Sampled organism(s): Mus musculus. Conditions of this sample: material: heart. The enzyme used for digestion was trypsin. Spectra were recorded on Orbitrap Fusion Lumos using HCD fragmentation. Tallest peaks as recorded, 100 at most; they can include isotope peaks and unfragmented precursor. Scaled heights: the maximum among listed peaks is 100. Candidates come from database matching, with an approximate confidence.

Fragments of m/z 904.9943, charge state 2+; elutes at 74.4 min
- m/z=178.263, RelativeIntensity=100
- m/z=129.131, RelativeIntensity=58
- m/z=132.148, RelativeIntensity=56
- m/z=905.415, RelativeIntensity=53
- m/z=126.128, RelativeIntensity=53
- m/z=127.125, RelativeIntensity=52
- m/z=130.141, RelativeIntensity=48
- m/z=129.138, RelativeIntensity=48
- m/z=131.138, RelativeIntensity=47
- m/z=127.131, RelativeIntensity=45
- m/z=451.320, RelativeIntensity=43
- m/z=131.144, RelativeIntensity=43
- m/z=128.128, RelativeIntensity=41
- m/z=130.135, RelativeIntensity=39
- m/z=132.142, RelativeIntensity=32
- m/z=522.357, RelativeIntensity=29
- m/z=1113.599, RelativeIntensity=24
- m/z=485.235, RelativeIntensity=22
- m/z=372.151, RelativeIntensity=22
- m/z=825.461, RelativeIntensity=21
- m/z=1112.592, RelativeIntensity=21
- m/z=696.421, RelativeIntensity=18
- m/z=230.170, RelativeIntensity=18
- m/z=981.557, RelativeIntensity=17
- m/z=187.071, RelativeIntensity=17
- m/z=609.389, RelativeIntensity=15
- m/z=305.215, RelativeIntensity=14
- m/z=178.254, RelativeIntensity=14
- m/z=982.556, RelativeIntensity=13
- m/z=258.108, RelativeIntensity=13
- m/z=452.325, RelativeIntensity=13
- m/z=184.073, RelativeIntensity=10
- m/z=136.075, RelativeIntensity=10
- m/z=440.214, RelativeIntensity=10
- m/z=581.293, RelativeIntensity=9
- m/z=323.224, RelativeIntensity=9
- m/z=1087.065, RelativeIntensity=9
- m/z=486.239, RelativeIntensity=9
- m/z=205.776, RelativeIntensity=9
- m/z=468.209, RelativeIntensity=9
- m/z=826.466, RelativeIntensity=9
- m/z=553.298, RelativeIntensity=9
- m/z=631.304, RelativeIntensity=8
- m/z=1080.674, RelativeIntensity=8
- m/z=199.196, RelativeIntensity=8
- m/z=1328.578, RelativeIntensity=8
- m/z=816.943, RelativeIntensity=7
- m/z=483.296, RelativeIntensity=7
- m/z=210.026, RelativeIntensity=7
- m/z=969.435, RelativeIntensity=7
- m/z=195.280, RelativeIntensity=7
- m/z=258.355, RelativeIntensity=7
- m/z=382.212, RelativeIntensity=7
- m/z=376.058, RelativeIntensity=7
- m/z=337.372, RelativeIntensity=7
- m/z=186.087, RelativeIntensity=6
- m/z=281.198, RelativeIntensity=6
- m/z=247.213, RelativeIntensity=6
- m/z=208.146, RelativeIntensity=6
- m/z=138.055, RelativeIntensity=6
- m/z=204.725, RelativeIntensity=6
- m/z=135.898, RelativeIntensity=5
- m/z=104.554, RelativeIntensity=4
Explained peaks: {"451.320": "y1 +K(+304.21)", "522.357": "y2 +A", "609.389": "y3 +S", "696.421": "y4 +S", "825.461": "y5 +E", "981.557": "y7 +GV", "1112.592": "y8 +M", "187.071": "b2 +DA", "258.108": "b3 +A", "372.151": "b4 +N", "485.235": "b5 +I", "468.209": "b5-NH3", "581.293": "b6-NH3", "186.087": "internal-AN", "305.215": "cleaved tag", "126.128": "reporter", "127.125": "reporter", "127.131": "reporter", "128.128": "reporter", "129.131": "reporter", "129.138": "reporter", "130.135": "reporter", "130.141": "reporter", "131.138": "reporter", "131.144": "reporter", "132.142": "reporter", "132.148": "reporter", "452.325": "y1 M+1", "486.239": "b5 M+1", "826.466": "y5 M+1", "982.556": "y7 M+1", "1113.599": "y8 M+1"}
Candidate peptides:
1. DAANILVMGVESSAK(+304.21) (prob. 99%)
Formula: C71[13C]7H134N18[15N]2O26S | Calculated monoisotopic mass: 1807.9674 Da | Mass error: +3.7 ppm | Bonds covered: 11 of 14 | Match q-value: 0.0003 | Species: Mus musculus